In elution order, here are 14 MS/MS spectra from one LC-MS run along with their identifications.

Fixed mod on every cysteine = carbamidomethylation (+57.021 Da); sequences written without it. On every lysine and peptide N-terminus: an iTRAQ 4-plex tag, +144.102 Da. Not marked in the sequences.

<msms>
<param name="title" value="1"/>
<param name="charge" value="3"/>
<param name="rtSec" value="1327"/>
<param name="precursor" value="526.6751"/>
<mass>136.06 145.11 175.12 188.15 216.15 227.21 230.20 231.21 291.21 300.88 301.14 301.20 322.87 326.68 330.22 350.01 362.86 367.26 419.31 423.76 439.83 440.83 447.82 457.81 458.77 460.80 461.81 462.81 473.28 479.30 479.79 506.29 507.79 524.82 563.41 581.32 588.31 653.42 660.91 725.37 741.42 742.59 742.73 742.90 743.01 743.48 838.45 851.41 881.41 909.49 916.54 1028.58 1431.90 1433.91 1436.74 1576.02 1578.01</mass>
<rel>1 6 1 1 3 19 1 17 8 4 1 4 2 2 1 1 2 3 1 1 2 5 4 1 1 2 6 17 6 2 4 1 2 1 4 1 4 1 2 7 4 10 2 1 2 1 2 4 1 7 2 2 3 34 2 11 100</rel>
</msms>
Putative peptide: IKEGEAVKK
Confidence in the match: 0.90
Mods: only the fixed ones
Molecular formula: C60[13C]12H128N16[15N]4O18
Error: +2.2 ppm
Share of listed intensity explained: 38%
Bonds covered: 7 of 8
From protein: Na(+)-translocating NADH-quinone reductase subunit A (nqrA, Q5F6Y0)
Annotated peaks: cleaved tag = 145.11 | a1 = 230.20 | y1 = 291.21 | b3^2 = 330.22 | y4^2 = 367.26 | b6^2 = 458.77 | y7^2 = 524.82 | y2 = 563.41 | y8^2 = 660.91 | b6 = 916.54 | parent = 1578.01

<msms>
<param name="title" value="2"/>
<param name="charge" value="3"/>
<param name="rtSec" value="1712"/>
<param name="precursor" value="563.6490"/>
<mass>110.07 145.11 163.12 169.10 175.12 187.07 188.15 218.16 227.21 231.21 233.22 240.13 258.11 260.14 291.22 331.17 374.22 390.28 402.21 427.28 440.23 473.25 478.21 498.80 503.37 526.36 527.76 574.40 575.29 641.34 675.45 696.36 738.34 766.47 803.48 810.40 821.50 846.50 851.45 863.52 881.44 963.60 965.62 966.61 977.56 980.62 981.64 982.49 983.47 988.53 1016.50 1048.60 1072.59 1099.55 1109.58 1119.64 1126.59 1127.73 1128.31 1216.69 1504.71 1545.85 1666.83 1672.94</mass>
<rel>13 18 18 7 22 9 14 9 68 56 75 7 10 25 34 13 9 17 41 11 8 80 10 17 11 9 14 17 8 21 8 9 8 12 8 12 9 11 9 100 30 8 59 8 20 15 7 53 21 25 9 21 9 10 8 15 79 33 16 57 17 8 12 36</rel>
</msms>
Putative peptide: DAAAPAANPGKVYR
Confidence in the match: 0.99
Mods: only the fixed ones
Molecular formula: C69[13C]6H121N21[15N]2O21
Error: +0.1 ppm
Share of listed intensity explained: 34%
Bonds covered: 10 of 13
Annotated peaks: cleaved tag = 145.11 | y1 = 175.12 | AAP internal = 240.13 | b1 = 260.14 | b2 = 331.17 | a3 = 374.22 | b3 = 402.21 | PGK internal = 427.28 | b4 = 473.25 | b6 = 641.34 | y5 = 766.47 | y6-NH3 = 846.50 | y6 = 863.52 | y7 = 977.56 | y8 = 1048.60 | y9 = 1119.64 | y10 = 1216.69

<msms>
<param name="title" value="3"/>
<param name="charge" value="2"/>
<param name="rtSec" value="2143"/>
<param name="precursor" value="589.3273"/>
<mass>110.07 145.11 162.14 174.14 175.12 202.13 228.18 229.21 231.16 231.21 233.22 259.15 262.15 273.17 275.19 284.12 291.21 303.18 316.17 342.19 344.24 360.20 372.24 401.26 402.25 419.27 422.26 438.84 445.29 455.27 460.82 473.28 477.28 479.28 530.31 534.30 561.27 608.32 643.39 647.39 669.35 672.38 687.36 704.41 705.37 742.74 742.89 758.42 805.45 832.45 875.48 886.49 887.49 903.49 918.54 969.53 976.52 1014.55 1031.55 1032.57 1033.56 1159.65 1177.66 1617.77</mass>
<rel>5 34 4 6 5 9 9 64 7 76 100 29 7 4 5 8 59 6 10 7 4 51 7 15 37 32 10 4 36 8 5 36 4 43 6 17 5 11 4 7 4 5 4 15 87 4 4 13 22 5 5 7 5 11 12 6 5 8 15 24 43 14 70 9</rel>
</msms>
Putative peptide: GTGLPEGMK
Confidence in the match: 0.99
Mods: only the fixed ones
Molecular formula: C45[13C]6H88N12[15N]2O15S
Error: -1.3 ppm
Share of listed intensity explained: 36%
Bonds covered: 8 of 8
From protein: Phenylalanine--tRNA ligase beta subunit (pheT, Q5F9T6)
Annotated peaks: cleaved tag = 145.11 | a1 = 174.14 | b1 = 202.13 | a2 = 275.19 | PEG internal = 284.12 | y1 = 291.21 | b2 = 303.18 | b3-H2O = 342.19 | b3 = 360.20 | y2 = 422.26 | a4 = 445.29 | b4-H2O = 455.27 | b4 = 473.28 | y3 = 479.28 | y4 = 608.32 | y5-H2O = 687.36 | y5 = 705.37 | y7 = 875.48 | y8 = 976.52
Likely also present: NLTGLDQK (2+, m/z 588.85): b2 = 372.24 | y2 = 419.27 | b4 = 530.31 | y3 = 534.30 | b5 = 643.39 | y4 = 647.39 | y5 = 704.41 | b6 = 758.42 | y6 = 805.45 | y7 = 918.54

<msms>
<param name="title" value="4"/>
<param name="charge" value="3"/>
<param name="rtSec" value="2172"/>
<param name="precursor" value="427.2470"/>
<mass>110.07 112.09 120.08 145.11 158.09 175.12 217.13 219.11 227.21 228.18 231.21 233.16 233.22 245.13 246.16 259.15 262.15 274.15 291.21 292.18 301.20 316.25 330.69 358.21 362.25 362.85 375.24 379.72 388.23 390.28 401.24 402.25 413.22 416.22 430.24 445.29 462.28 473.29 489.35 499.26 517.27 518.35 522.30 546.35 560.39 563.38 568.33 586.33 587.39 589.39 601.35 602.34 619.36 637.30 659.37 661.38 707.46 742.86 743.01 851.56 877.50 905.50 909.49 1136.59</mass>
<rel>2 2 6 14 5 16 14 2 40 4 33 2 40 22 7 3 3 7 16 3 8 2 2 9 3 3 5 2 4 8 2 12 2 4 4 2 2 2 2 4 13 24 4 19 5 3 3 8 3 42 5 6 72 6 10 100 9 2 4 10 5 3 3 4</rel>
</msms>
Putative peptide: EKDPFLSR
Confidence in the match: 0.99
Mods: only the fixed ones
Molecular formula: C52[13C]6H94N14[15N]2O16
Error: +1.2 ppm
Share of listed intensity explained: 48%
Bonds covered: 7 of 7
Annotated peaks: R-NH3 immonium = 112.09 | F immonium = 120.08 | cleaved tag = 145.11 | y1-NH3 = 158.09 | y1 = 175.12 | y2-NH3 = 245.13 | a1 = 246.16 | y2 = 262.15 | b1 = 274.15 | y3-NH3 = 358.21 | y3 = 375.24 | b4^2 = 379.72 | a2 = 518.35 | y4 = 522.30 | b2 = 546.35 | y5-H2O = 601.35 | y5 = 619.36 | b3 = 661.38 | a5 = 877.50 | b5 = 905.50

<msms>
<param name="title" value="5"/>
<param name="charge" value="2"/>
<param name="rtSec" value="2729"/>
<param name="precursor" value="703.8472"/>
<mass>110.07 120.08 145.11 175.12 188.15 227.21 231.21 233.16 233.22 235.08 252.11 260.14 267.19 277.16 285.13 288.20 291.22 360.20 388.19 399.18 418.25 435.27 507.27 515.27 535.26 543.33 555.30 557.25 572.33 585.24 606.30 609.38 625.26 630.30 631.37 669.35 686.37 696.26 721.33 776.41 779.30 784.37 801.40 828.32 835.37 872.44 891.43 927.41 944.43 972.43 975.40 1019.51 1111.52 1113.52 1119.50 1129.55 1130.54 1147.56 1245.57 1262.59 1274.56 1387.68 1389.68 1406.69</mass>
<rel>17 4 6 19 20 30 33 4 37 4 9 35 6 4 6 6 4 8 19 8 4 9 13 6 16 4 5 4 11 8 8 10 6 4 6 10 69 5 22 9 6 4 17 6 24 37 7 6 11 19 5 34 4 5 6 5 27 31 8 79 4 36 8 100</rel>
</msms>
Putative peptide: DQFADNHFIR
Confidence in the match: 0.99
Mods: only the fixed ones
Molecular formula: C60[13C]3H91N18[15N]O18
Error: -4.4 ppm
Share of listed intensity explained: 62%
Bonds covered: 9 of 9
From protein: Glutamine--tRNA ligase (glnS, Q5F7G0)
Annotated peaks: H immonium = 110.07 | F immonium = 120.08 | cleaved tag = 145.11 | y1 = 175.12 | NH internal = 252.11 | b1 = 260.14 | HF internal = 285.13 | y2 = 288.20 | a2 = 360.20 | b2 = 388.19 | NHF internal = 399.18 | y3-NH3 = 418.25 | y3 = 435.27 | a3 = 507.27 | b3 = 535.26 | y4-NH3 = 555.30 | y4 = 572.33 | b4 = 606.30 | y5-NH3 = 669.35 | y5 = 686.37 | b5 = 721.33 | y6-NH3 = 784.37 | y6 = 801.40 | b6 = 835.37 | y7 = 872.44 | a7 = 944.43 | b7 = 972.43 | y8 = 1019.51 | b8 = 1119.50 | y9-H2O = 1129.55 | y9-NH3 = 1130.54 | y9 = 1147.56 | parent = 1406.69

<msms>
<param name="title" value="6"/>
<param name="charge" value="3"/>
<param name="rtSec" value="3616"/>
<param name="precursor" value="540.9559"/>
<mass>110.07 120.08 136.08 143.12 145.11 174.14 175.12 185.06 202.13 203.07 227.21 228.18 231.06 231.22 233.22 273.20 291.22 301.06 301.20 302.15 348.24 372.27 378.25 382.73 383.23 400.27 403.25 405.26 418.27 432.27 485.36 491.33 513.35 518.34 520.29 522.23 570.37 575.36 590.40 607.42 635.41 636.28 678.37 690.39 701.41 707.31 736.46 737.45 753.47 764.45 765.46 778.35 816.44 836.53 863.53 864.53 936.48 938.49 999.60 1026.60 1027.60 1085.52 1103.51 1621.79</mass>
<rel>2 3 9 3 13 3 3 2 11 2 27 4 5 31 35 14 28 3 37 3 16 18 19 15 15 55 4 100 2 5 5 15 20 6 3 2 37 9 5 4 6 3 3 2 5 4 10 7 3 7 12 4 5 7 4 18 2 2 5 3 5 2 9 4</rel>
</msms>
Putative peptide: GVVLGMDDDGIGGK
Confidence in the match: 0.99
Mods: only the fixed ones
Molecular formula: C63[13C]6H117N17[15N]2O23S
Error: +1.6 ppm
Share of listed intensity explained: 55%
Bonds covered: 13 of 13
Annotated peaks: cleaved tag = 145.11 | a1 = 174.14 | b1 = 202.13 | DD-CO internal = 203.07 | DD internal = 231.06 | a2 = 273.20 | y1 = 291.22 | b2 = 301.20 | LGM internal = 302.15 | y2 = 348.24 | a3 = 372.27 | b3 = 400.27 | y3 = 405.26 | a4 = 485.36 | b4 = 513.35 | y4 = 518.34 | b5 = 570.37 | y5 = 575.36 | y6 = 690.39 | b6 = 701.41 | b7 = 816.44 | b10 = 1103.51

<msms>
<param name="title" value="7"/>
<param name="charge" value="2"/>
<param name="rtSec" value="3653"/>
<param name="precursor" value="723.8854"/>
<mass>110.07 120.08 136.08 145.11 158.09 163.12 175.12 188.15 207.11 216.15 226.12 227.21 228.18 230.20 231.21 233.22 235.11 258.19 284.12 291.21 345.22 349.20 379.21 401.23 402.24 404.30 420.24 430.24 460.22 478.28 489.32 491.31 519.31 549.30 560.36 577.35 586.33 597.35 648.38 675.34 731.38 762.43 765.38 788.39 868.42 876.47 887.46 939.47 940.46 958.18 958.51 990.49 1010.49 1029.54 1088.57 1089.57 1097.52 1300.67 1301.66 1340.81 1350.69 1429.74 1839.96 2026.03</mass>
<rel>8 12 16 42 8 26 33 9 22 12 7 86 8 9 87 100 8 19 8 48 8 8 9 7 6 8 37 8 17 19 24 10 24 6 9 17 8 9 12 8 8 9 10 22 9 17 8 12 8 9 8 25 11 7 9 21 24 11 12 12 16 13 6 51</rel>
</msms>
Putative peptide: AEDVLDELSRR
Confidence in the match: 0.90
Mods: only the fixed ones
Molecular formula: C57[13C]3H103N18[15N]O22
Error: -2.3 ppm
Share of listed intensity explained: 12%
Bonds covered: 4 of 10
From protein: Phosphoribosyl-ATP pyrophosphatase (hisE, Q5FA47)
Annotated peaks: cleaved tag = 145.11 | y1-NH3 = 158.09 | y1 = 175.12 | a1 = 188.15 | b1 = 216.15 | y6-H2O^2 = 379.21 | y3-NH3 = 401.23 | b3 = 460.22 | b8 = 1029.54

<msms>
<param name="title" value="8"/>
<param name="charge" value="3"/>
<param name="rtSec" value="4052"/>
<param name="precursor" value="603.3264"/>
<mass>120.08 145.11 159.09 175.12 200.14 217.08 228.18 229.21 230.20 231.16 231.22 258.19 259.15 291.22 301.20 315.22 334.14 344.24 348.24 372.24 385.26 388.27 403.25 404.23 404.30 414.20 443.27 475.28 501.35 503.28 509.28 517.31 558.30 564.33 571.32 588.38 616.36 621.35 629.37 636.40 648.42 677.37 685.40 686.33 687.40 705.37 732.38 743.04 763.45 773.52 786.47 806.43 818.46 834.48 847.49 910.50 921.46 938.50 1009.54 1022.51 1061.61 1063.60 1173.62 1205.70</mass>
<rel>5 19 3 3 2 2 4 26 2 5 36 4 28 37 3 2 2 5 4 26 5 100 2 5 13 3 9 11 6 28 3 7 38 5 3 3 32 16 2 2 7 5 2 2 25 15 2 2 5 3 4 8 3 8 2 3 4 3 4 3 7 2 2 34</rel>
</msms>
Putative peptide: GLGMLAVTDGQGCLK
Confidence in the match: 0.99
Mods: only the fixed ones
Molecular formula: C71[13C]6H134N20[15N]2O23S2
Error: -0.1 ppm
Share of listed intensity explained: 36%
Bonds covered: 12 of 14
From protein: KpsF (kdsD, A0A378VSJ9)
Annotated peaks: cleaved tag = 145.11 | y1 = 291.22 | b2 = 315.22 | a3 = 344.24 | b3 = 372.24 | y2 = 404.30 | a4 = 475.28 | b4 = 503.28 | y3 = 564.33 | b5 = 616.36 | y4 = 621.35 | b6 = 687.40 | y5-NH3 = 732.38 | b7 = 786.47 | y6 = 806.43 | y7 = 921.46 | y8 = 1022.51
Likely also present: NIADFLPK (2+, m/z 603.36): y2 = 388.27 | b3 = 443.27 | y3 = 501.35 | b4 = 558.30 | y4 = 648.42 | b5 = 705.37 | y5 = 763.45 | b6 = 818.46 | y6 = 834.48

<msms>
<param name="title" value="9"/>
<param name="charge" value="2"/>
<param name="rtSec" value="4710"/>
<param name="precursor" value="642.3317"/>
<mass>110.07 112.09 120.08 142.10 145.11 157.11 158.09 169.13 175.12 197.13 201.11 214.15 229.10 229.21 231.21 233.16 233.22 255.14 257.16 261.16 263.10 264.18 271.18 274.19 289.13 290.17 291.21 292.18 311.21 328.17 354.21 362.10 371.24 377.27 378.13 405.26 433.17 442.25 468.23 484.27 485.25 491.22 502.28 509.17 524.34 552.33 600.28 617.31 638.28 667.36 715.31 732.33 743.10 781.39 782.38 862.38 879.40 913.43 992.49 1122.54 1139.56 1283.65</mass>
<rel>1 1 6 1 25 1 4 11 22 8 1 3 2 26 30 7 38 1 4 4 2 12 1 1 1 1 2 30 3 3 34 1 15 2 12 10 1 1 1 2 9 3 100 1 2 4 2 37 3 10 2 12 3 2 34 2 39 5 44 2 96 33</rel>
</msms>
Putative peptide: FIFDDMPVR
Confidence in the match: 0.99
Mods: only the fixed ones
Molecular formula: C57[13C]3H90N13[15N]O15S
Error: -1.0 ppm
Share of listed intensity explained: 72%
Bonds covered: 8 of 8
From protein: 33 kDa chaperonin (hslO, Q5F7I8)
Annotated peaks: R-NH3 immonium = 112.09 | F immonium = 120.08 | cleaved tag = 145.11 | y1-H2O = 157.11 | y1-NH3 = 158.09 | PV-CO internal = 169.13 | y1 = 175.12 | PV internal = 197.13 | MP-CO internal = 201.11 | MP internal = 229.10 | IF-CO internal = 233.16 | y2-NH3 = 257.16 | IF internal = 261.16 | FD internal = 263.10 | a1 = 264.18 | y2 = 274.19 | b1 = 292.18 | MPV internal = 328.17 | y3-NH3 = 354.21 | DDM internal = 362.10 | y3 = 371.24 | a2 = 377.27 | FDD internal = 378.13 | b2 = 405.26 | y4-H2O = 484.27 | y4-NH3 = 485.25 | IFDD internal = 491.22 | y4 = 502.28 | FDDM internal = 509.17 | a3 = 524.34 | b3 = 552.33 | y5-NH3 = 600.28 | y5 = 617.31 | b4 = 667.36 | y6-NH3 = 715.31 | y6 = 732.33 | b5 = 782.38 | y7-NH3 = 862.38 | y7 = 879.40 | b6 = 913.43 | y8 = 992.49 | parent = 1283.65

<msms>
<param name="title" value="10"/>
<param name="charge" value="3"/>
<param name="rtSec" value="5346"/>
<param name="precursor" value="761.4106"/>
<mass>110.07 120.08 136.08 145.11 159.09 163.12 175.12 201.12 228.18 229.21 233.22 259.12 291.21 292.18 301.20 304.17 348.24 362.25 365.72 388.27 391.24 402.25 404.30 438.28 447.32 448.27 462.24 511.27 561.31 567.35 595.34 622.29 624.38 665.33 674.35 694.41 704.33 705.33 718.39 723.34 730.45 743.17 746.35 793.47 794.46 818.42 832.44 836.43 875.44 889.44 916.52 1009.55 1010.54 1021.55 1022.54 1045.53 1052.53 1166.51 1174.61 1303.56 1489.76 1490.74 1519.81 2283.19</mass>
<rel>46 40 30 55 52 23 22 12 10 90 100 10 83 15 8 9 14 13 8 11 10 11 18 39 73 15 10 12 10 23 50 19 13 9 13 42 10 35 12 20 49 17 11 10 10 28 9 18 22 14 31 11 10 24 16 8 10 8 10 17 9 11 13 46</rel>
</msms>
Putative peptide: FVGFVVTDVEEWPADKR
Confidence in the match: 0.99
Mods: only the fixed ones
Molecular formula: C101[13C]6H160N24[15N]2O29
Error: +5.0 ppm
Share of listed intensity explained: 31%
Bonds covered: 12 of 16
Annotated peaks: F immonium = 120.08 | cleaved tag = 145.11 | W immonium = 159.09 | y1 = 175.12 | b1 = 292.18 | VGF internal = 304.17 | y5^2 = 365.72 | b2 = 391.24 | y2 = 447.32 | b3 = 448.27 | b4 = 595.34 | b5 = 694.41 | b6 = 793.47 | y6 = 916.52 | b8 = 1009.55 | b16-H2O^2 = 1045.53 | y8 = 1174.61 | y11 = 1489.76
Likely also present: NAYETLWQLPGNEGYLK (3+, m/z 762.06): y1 = 291.21 | y2 = 404.30 | y4 = 624.38 | b5 = 723.34 | b6 = 836.43 | y8 = 1021.55

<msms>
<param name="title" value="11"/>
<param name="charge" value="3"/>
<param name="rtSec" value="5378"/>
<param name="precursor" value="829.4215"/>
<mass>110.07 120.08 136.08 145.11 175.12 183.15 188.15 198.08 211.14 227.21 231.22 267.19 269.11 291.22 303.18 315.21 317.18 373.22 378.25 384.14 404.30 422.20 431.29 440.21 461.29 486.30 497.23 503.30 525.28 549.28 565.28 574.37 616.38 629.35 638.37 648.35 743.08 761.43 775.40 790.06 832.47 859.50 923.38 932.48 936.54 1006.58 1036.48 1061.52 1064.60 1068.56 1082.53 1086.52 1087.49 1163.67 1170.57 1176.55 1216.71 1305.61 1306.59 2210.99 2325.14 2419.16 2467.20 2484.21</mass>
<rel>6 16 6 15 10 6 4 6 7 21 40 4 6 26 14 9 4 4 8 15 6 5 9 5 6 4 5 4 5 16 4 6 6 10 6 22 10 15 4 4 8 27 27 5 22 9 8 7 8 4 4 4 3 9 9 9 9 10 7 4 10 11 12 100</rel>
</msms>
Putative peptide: LGSTLSNDEDEITETVLM[+15.9949]SK
Confidence in the match: 0.99
Mods: oxidation on M18
Molecular formula: C98[13C]6H176N24[15N]2O41S
Error: +3.1 ppm
Share of listed intensity explained: 18%
Bonds covered: 11 of 19
From protein: GDP-mannose pyrophosphatase (nudF, A0A1D3H3Y7)
Annotated peaks: cleaved tag = 145.11 | y1 = 291.22 | b2 = 315.21 | y2 = 378.25 | y3-CH4SO = 461.29 | b4 = 503.30 | y3 = 525.28 | y4-CH4SO = 574.37 | b5 = 616.38 | y4 = 638.37 | b8 = 932.48 | b9 = 1061.52 | y18^2 = 1086.52 | b10 = 1176.55 | b11 = 1305.61

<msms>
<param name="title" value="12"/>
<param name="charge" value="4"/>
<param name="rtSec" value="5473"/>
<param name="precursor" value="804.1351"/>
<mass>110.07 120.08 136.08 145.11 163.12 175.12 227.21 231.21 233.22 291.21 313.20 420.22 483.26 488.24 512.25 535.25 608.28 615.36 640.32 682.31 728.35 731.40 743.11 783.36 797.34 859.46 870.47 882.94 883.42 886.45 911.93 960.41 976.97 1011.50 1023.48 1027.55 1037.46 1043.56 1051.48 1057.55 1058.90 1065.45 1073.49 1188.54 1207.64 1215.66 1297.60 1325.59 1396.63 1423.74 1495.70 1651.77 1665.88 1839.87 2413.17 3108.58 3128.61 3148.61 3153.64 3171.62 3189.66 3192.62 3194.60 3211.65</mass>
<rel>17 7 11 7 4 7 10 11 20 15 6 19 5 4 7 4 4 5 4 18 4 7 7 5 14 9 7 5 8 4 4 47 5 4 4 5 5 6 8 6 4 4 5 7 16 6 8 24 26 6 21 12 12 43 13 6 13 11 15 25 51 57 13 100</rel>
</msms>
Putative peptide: TEHQENGTFHAVSSLGLSTIYDFDTGSR
Confidence in the match: 0.99
Mods: only the fixed ones
Molecular formula: C136[13C]3H209N38[15N]O49
Error: -0.6 ppm
Share of listed intensity explained: 40%
Bonds covered: 15 of 27
Annotated peaks: H immonium = 110.07 | F immonium = 120.08 | Y immonium = 136.08 | cleaved tag = 145.11 | y1 = 175.12 | y4 = 420.22 | b3 = 512.25 | y5 = 535.25 | b4 = 640.32 | y6 = 682.31 | b13-NH3^2 = 783.36 | y7 = 797.34 | b15-H2O^2 = 882.94 | b15-NH3^2 = 883.42 | b16-NH3^2 = 911.93 | y8 = 960.41 | b17^2 = 976.97 | b18-H2O^2 = 1011.50 | b8-H2O = 1023.48 | y9 = 1073.49 | b9 = 1188.54 | a10 = 1297.60 | b10 = 1325.59 | b11 = 1396.63 | b12 = 1495.70 | b14-H2O = 1651.77 | b16 = 1839.87

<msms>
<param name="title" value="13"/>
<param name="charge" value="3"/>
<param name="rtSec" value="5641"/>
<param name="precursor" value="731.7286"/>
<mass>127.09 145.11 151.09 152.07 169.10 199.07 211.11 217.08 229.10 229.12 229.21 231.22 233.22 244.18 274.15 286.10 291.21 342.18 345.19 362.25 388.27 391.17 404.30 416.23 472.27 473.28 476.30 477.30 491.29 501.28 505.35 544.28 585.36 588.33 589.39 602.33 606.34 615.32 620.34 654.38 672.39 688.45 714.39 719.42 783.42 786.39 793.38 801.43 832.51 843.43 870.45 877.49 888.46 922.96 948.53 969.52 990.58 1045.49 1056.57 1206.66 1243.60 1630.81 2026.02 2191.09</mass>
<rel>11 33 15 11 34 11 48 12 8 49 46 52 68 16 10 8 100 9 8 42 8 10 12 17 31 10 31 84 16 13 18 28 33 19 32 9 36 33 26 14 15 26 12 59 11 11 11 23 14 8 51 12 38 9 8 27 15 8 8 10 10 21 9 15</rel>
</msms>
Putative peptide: VPMLSESVSEGTLLEWK
Confidence in the match: 0.99
Mods: only the fixed ones
Molecular formula: C93[13C]6H161N21[15N]2O30S
Error: -0.1 ppm
Share of listed intensity explained: 45%
Bonds covered: 13 of 16
Annotated peaks: cleaved tag = 145.11 | SE-H2O internal = 199.07 | SE internal = 217.08 | PM internal = 229.10 | b1 = 244.18 | y1 = 291.21 | PML internal = 342.18 | b3 = 472.27 | y2 = 477.30 | b4 = 585.36 | y3-H2O = 588.33 | y3 = 606.34 | b5-H2O = 654.38 | b5 = 672.39 | y4 = 719.42 | b6-H2O = 783.42 | b6 = 801.43 | y5 = 832.51 | b7-H2O = 870.45 | b7 = 888.46 | b8-H2O = 969.52 | y7 = 990.58 | y9 = 1206.66

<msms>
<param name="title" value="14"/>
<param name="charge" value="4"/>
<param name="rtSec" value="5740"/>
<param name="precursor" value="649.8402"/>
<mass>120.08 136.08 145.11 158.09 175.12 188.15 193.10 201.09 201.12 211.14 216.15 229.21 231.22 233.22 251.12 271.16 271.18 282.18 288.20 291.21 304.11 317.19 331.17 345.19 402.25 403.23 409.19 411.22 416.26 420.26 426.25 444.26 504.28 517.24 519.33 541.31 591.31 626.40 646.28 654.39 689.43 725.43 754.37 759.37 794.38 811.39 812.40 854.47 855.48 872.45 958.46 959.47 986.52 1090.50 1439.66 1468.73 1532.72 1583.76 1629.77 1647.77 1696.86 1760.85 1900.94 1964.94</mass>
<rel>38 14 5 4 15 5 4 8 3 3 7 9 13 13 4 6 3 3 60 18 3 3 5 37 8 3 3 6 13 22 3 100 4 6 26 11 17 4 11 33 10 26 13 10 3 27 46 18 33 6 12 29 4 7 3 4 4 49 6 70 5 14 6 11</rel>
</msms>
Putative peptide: ADGEELLVM[+15.9949]REEDIFGIVEK
Confidence in the match: 0.99
Mods: oxidation on M9
Molecular formula: C108[13C]6H186N26[15N]2O38S
Error: -1.1 ppm
Share of listed intensity explained: 36%
Bonds covered: 13 of 19
From protein: Co-chaperonin GroES (groES, P77913)
Annotated peaks: F immonium = 120.08 | cleaved tag = 145.11 | a1 = 188.15 | b1 = 216.15 | y1 = 291.21 | b2 = 331.17 | y2-H2O = 402.25 | y2-NH3 = 403.23 | y2 = 420.26 | b4 = 517.24 | y3 = 519.33 | b5 = 646.28 | y5 = 689.43 | b6 = 759.37 | b7 = 872.45 | b12-CH4SO = 1468.73 | b13-CH4SO = 1583.76 | b13-H2O = 1629.77 | b13 = 1647.77 | b14-CH4SO = 1696.86 | b14 = 1760.85 | b16-CH4SO = 1900.94 | b16 = 1964.94

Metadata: Organism of origin: Neisseria gonorrhoeae. The study compares the whole-cell proteomes of three extended-spectrum cephalosporin-resistant Neisseria gonorrhoeae clinical isolates with the susceptible reference strain ATCC 49226 to explore resistance mechanisms. All four strains were labelled with iTRAQ 4plex, mixed, and fractionated by high-pH reversed-phase chromatography before low-pH nano-LC-MS/MS. Sample details: material: cells; medium: GC agar; time: 20 h growth; extract: whole-cell lysate, tryptic peptides; itraq channels: reference strain ATCC 49226 (114) and three cephalosporin-resistant clinical isolates (115, 116, 117). Proteins were subjected to digestion with trypsin. These spectra were measured on Q Exactive.